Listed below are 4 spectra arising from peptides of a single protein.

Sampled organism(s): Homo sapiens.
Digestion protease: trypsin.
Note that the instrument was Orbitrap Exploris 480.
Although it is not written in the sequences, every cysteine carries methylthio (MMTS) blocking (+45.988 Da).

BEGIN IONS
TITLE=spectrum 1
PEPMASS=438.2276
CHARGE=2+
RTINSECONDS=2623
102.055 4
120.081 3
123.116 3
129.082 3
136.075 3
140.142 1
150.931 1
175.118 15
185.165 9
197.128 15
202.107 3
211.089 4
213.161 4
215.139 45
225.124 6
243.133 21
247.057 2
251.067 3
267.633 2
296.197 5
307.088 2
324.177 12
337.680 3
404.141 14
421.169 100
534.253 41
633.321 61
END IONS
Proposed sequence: ELVIPCR (95%)
Peak annotations: a1 (102.055), y1 (175.118), LV-CO internal (185.165), LV internal (213.161), a2 (215.139), b2-H2O (225.124), b2 (243.133), PC internal (247.057), y4 2+ (267.633), y2-NH3 (307.088), y3-NH3 (404.141), y3 (421.169), y4 (534.253), y5 (633.321)

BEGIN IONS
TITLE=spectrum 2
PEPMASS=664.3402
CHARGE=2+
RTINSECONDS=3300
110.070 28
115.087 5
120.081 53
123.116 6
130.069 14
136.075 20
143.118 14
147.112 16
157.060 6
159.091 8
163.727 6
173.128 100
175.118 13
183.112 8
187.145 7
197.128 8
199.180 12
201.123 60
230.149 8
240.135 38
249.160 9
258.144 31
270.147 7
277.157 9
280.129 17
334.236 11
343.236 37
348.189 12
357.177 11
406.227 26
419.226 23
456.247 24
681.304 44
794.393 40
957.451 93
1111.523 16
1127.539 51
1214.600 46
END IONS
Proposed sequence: ISGIYICIASNK (99%)
Peak annotations: imm. Y (136.075), y1 (147.112), a2 (173.128), b2-H2O (183.112), b2 (201.123), a3 (230.149), b3-H2O (240.135), IY-CO internal (249.160), b3 (258.144), IY internal (277.157), y3 (348.189), y4 (419.226), y6 (681.304), y7 (794.393), y8 (957.451), y11 (1214.600)

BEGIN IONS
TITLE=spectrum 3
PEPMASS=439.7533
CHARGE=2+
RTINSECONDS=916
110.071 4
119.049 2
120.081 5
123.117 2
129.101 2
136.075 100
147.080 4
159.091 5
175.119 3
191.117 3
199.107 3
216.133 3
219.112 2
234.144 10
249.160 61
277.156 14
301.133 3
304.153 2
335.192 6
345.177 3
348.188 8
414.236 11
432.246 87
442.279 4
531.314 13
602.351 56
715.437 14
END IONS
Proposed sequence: YLAVPTSK (99%)
Peak annotations: y1-H2O (129.101), imm. Y (136.075), PT internal (199.107), y2-H2O (216.133), y2 (234.144), a2 (249.160), b2 (277.156), y3 (335.192), b3 (348.188), y4-H2O (414.236), y4 (432.246), y5 (531.314), y6 (602.351), y7 (715.437)

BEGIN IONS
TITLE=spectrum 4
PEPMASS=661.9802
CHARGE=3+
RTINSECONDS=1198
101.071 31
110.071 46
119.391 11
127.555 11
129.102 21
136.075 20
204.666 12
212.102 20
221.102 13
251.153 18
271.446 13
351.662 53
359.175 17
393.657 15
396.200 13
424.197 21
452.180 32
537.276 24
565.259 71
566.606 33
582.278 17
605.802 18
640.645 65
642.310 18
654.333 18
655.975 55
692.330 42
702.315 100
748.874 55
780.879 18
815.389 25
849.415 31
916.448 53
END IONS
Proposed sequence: GTQHIM[Oxidation]QAGQTLHLQCR (99%)
Peak annotations: imm. Q (101.071), imm. H (110.071), HI internal (251.153), y5 2+ (351.662), a4 (396.200), b4 (424.197), y3 (452.180), b5 (537.276), y4 (565.259), y14 3+ (566.606), prec-CH4SO 3+ (640.645), y11-NH3 2+ (642.310), prec-H2O 3+ (655.975), y5 (702.315), y13-CH4SO 2+ (748.874), y13 2+ (780.879), y6 (815.389), y14 2+ (849.415), y7 (916.448)

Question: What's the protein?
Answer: Vascular endothelial growth factor receptor 1 (FLT1, P17948).

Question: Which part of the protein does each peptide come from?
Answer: GTQHIMQAGQTLHLQCR (38-54), YLAVPTSK (109-116), ELVIPCR (153-159), ISGIYICIASNK (529-540).

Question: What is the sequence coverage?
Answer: The peptides cover 44 of the 1338 residues, i.e. 3%.